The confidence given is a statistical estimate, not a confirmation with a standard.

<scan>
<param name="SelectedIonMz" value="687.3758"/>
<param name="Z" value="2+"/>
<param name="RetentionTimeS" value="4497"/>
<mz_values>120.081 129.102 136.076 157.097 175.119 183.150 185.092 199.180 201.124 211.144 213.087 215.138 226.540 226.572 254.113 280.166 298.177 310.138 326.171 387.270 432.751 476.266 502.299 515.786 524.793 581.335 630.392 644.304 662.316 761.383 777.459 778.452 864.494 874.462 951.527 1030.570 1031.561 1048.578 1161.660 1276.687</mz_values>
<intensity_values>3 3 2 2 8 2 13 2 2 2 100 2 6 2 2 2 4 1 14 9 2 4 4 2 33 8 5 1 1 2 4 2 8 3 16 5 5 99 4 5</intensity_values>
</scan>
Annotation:
| m/z | ion |
|---|---|
| 175.119 | y1 +R |
| 387.270 | y3 +VI |
| 502.299 | y4 +D |
| 630.392 | y5 +K |
| 777.459 | y6 +F |
| 864.494 | y7 +S |
| 432.751 | y7(2+) |
| 951.527 | y8 +S |
| 476.266 | y8(2+) |
| 1048.578 | y9 +P |
| 524.793 | y9(2+) |
| 1161.660 | y10 +I |
| 581.335 | y10(2+) |
| 1276.687 | y11 +D |
| 213.087 | b2 +PD |
| 326.171 | b3 +I |
| 1030.570 | y9-H2O |
| 1031.561 | y9-NH3 |
| 515.786 | y9-H2O(2+) |
| 185.092 | a2 |
| 298.177 | a3 |
| 183.150 | IP-CO internal |
| 211.144 | IP internal |
| 662.316 | PSSFKD internal |
| 120.081 | F immonium |
Proposed peptides: {"PDIPSSFKDVIR": 0.99}
Monoisotopic mass: 1372.7351 Da
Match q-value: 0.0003
Cleavage: one end was not made by the enzyme
Order taken from the database: V10-I11

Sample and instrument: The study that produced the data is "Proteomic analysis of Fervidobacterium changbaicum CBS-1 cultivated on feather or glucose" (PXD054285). Source organism: Fervidobacterium changbaicum. Comparative shotgun proteomics of the thermophilic bacterium Fervidobacterium changbaicum CBS-1 grown anaerobically on chicken feather or glucose as sole carbon source. Cellular proteome and exoproteome were analysed to find enzymes involved in feather keratin degradation. Sample details: strain: CBS-1; genome: CP026721. The proteins underwent trypsin digestion. What were the spectra measured on? Orbitrap Exploris 480.